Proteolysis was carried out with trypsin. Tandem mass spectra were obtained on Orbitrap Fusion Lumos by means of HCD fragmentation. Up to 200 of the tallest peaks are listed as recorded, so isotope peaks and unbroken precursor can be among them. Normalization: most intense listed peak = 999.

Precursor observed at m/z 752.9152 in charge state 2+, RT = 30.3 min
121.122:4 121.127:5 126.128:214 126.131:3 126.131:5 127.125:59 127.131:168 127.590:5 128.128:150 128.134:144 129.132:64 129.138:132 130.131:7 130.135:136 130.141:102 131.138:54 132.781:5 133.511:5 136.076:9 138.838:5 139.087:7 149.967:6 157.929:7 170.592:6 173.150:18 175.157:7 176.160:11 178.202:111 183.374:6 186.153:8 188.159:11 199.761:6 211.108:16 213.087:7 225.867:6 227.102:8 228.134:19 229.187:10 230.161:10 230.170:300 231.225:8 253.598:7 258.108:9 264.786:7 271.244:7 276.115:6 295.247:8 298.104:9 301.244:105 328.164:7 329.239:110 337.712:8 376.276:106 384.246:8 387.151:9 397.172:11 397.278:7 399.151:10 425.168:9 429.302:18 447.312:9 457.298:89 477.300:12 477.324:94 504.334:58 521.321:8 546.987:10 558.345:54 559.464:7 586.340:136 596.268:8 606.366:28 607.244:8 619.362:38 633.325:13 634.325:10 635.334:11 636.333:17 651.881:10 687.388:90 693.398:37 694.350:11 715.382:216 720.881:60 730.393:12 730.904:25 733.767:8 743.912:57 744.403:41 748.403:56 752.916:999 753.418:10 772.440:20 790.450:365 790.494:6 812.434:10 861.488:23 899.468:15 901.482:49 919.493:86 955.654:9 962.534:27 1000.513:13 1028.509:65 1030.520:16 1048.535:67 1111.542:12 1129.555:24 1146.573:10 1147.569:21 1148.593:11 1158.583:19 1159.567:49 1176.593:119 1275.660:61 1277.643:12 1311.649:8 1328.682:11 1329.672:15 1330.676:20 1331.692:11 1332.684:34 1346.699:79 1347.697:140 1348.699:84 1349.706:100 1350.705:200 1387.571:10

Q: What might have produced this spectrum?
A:
1) [+229.1629]-VQEEPSETK[+229.1629] - 0.99

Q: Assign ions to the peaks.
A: 126.128 reporter ion, 126.131 reporter ion, 126.131 reporter ion, 127.125 reporter ion, 127.131 reporter ion, 128.128 reporter ion, 128.134 reporter ion, 129.132 reporter ion, 129.138 reporter ion, 130.131 reporter ion, 130.135 reporter ion, 130.141 reporter ion, 131.138 reporter ion, 227.102 internal-EP, 230.170 cleaved tag, 258.108 internal-QE, 301.244 a1, 329.239 b1, 376.276 y1, 387.151 internal-QEE, 429.302 a2, 457.298 b2, 477.324 y2, 558.345 a3, 586.340 b3, 606.366 y3, 687.388 a4, 693.398 y4, 715.382 b4, 743.912 precursor-H2O 2+, 744.403 precursor-NH3 2+, 752.916 precursor 2+, 753.418 precursor 2+ isotope, 772.440 y5-H2O, 790.450 y5, 812.434 b5, 899.468 b6, 901.482 y6-H2O, 919.493 y6, 1000.513 a7, 1028.509 b7, 1030.520 y7-H2O, 1048.535 y7, 1111.542 b8-H2O, 1129.555 b8, 1158.583 y8-H2O, 1159.567 y8-NH3, 1176.593 y8